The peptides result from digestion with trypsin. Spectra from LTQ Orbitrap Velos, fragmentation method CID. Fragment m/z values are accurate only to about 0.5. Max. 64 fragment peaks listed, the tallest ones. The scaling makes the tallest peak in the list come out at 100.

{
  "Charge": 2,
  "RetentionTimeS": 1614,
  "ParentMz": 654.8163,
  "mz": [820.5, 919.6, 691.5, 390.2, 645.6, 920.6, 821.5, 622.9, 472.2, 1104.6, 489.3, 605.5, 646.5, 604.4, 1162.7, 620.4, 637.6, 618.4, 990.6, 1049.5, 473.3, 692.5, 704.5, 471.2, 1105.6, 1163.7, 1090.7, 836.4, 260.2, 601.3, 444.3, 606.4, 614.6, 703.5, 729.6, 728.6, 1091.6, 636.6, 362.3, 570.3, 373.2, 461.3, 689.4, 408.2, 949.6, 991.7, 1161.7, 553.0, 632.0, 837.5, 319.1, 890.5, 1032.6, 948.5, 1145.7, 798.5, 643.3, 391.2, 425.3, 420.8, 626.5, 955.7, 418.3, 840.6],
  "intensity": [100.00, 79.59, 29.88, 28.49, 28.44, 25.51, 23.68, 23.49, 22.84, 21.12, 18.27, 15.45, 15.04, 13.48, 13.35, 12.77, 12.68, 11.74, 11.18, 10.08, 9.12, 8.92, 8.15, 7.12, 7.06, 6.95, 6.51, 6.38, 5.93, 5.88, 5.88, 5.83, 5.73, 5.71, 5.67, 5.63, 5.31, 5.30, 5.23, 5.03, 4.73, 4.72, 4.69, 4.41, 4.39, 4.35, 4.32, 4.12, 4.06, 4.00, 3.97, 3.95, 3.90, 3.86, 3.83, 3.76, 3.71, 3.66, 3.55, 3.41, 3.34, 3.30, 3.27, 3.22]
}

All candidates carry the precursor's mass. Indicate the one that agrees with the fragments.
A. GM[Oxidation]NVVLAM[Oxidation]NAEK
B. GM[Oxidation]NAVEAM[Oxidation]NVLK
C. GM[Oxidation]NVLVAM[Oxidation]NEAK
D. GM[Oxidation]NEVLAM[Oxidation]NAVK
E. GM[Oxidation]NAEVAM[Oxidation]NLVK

GM[Oxidation]NAVEAM[Oxidation]NVLK, candidate B.

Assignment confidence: secure
Ions assigned:
  820.5 y_7
  919.6 y_8
  691.5 y_6
  390.2 b_4
  920.6 y_8 isotope
  821.5 y_7 isotope
  472.2 b_5-NH3
  1104.6 y_10
  489.3 b_5
  1162.7 b_11
  620.4 y_5
  618.4 b_6
  990.6 y_9
  1049.5 b_10
  473.3 y_4
  692.5 y_6 isotope
  471.2 b_5-H2O
  1105.6 y_10 isotope
  1163.7 b_11 isotope
  836.4 b_8
  260.2 y_2
  601.3 b_6-NH3
  362.3 a_4
  373.2 b_4-NH3
  461.3 a_5
  689.4 b_7
  991.7 y_9 isotope
  553.0 y_10^2+
  837.5 b_8 isotope
  319.1 b_3
  1145.7 b_11-NH3
  391.2 b_4 isotope
  626.5 y_11^2+